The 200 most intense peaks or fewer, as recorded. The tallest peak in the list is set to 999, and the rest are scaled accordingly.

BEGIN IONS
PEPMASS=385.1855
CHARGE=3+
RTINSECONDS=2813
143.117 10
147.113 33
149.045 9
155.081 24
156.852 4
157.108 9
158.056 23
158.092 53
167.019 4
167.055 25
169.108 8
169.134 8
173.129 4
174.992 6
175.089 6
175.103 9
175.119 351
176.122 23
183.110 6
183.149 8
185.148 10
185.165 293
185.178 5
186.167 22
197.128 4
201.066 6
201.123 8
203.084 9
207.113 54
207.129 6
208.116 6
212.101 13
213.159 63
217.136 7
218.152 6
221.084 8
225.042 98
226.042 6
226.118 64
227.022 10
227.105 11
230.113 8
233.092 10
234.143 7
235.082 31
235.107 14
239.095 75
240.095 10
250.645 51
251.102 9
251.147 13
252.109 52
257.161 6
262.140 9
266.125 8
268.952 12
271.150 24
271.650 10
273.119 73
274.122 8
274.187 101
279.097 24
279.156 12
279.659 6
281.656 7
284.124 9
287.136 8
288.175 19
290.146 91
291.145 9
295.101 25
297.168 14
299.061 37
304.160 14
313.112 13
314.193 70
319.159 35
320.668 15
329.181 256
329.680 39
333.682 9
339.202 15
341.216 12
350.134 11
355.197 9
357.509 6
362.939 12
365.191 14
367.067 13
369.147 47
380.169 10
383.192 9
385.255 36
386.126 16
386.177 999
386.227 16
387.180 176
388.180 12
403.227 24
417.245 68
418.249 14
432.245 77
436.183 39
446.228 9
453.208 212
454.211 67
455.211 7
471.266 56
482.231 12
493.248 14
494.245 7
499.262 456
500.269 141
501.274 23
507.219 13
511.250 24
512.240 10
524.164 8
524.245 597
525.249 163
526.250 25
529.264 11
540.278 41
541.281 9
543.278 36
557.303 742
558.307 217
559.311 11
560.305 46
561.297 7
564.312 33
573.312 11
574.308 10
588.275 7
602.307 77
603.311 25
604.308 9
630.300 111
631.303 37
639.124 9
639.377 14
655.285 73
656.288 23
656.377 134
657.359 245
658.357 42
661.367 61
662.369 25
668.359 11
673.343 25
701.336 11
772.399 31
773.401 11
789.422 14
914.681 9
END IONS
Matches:
1. RGGDLMAYDR - 99%
Monoisotopic mass: 1152.5346 Da
Error: +0.1 ppm
Intensity explained: 35%
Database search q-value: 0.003
Measured neutral mass: 1152.535 Da
Peptide ends: one end was not made by the enzyme
Stretches of unproven order: R1-G3, D4-L5
Fragment matches: 157.108 = y1-H2O; 158.092 = y1-NH3; 175.119 = y1; 176.122 = y1 isotope; 227.105 = y3 2+; 271.150 = b3; 273.119 = y2-NH3; 274.122 = y2-NH3 isotope; 290.146 = y2; 350.134 = internal AYD; 369.147 = b4-NH3; 436.183 = y3-NH3; 453.208 = y3; 454.211 = y3 isotope; 455.211 = y3 2nd isotope; 471.266 = a5; 482.231 = b5-NH3; 499.262 = b5; 500.269 = b5 isotope; 501.274 = b5 2nd isotope; 507.219 = y4-NH3; 524.245 = y4; 525.249 = y4 isotope; 526.250 = y4 2nd isotope; 602.307 = a6; 603.311 = a6 isotope; 630.300 = b6; 631.303 = b6 isotope; 655.285 = y5; 656.288 = y5 isotope; 673.343 = a7; 701.336 = b7

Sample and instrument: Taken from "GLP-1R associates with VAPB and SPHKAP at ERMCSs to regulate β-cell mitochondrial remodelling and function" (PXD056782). The material is from Rattus norvegicus. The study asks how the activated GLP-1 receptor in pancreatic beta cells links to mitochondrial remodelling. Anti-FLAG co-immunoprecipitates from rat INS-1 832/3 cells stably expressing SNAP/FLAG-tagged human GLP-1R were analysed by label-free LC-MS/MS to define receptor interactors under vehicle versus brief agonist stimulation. Sample conditions: material: beta cell line (insulinoma cells); extract: anti-FLAG co-immunoprecipitate, on-bead tryptic digest. Enzymatic digestion was performed using trypsin. The spectra come from Q Exactive, and fragmentation was by HCD.